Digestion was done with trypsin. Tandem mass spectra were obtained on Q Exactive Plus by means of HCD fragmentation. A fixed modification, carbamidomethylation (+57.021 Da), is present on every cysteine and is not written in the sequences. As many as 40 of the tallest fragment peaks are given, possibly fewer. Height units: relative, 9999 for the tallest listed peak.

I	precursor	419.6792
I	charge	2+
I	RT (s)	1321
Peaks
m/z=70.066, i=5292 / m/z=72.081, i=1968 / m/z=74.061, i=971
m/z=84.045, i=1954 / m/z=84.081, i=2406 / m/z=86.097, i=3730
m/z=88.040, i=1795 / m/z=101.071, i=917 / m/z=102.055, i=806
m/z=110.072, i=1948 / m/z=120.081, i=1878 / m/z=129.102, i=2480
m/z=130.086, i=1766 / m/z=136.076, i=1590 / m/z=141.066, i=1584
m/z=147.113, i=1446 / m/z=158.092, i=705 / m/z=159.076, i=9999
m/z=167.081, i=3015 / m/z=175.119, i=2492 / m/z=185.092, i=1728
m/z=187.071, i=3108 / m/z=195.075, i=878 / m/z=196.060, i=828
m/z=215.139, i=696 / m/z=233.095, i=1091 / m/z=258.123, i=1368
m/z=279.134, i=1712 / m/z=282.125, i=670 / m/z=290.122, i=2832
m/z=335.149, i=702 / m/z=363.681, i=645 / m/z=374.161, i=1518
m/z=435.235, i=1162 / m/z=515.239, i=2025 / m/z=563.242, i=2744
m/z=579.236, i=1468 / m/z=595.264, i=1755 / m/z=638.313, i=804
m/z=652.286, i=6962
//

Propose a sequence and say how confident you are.
DAGCRPY
Match probability: 0.95

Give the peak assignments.
70.07 -> imm. P, 88.04 -> a1, 136.08 -> imm. Y, 159.08 -> a2, 187.07 -> b2, 279.13 -> y2, 374.16 -> int. GCR, 435.24 -> y3, 595.26 -> y4, 652.29 -> y5

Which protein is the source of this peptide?
Dual specificity mitogen-activated protein kinase kinase 4 (Map2k4, P47809), residues 261 to 267.